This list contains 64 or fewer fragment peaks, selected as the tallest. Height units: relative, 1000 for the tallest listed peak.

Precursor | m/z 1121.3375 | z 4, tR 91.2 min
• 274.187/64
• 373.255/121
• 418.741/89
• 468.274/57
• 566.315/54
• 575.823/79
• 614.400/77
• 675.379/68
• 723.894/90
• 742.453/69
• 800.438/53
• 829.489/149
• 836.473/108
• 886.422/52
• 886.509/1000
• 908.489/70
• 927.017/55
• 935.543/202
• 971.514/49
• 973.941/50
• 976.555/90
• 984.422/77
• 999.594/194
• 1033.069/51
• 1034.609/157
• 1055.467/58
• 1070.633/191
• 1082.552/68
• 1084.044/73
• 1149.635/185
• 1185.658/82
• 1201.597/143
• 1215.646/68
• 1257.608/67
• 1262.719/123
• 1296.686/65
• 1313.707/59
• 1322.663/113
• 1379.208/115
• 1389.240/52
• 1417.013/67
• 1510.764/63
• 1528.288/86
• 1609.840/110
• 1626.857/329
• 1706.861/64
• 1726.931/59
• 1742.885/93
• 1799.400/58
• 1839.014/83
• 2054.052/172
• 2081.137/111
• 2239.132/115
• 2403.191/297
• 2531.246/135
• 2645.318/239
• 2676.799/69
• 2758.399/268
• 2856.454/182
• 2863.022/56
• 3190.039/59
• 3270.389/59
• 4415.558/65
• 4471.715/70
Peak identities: y2+ = 274.19, y3+ = 373.26, y5+ = 614.40, y6+ = 742.45, y7+ = 829.49, y8+ = 886.51, y9+ = 999.59, y10+ = 1070.63, y11+ = 1185.66, y12+ = 1313.71, y15+ = 1706.86, y18+ = 2054.05, y20+ = 2239.13, y21++ = 1201.60, y22+ = 2531.25, y23++ = 1322.66, y24++ = 1379.21, y25+ = 2856.45, b8+ = 836.47, b8++ = 418.74, b9+ = 935.54, b9++ = 468.27, b10+ = 1034.61, b11+ = 1149.64, b12+ = 1262.72, b13++ = 675.38, b15+ = 1626.86, b17+ = 1839.01, b18++ = 976.56, b19+ = 2081.14, y12-NH3+ = 1296.69, y19-H2O++ = 1082.55, y22-NH3++ = 1257.61, b11-H2O++ = 566.32, b14-NH3++ = 723.89, b15-NH3+ = 1609.84
Peptide candidates:
* AGIRPINNVVDISNYVLLEYGQPLHMFDQDAIGSQQIVVR, very strong, 99%
PTMs: none; Precursor mass error: +1.0 ppm; Cleavages seen: 24 of 39; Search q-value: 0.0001

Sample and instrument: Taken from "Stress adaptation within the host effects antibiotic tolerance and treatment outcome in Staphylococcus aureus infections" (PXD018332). Taxonomy: Staphylococcus aureus. Experimental condition: extract: insoluble protein fraction, trypsin digest. Digestion was done with trypsin. Instrument of acquisition: Q Exactive.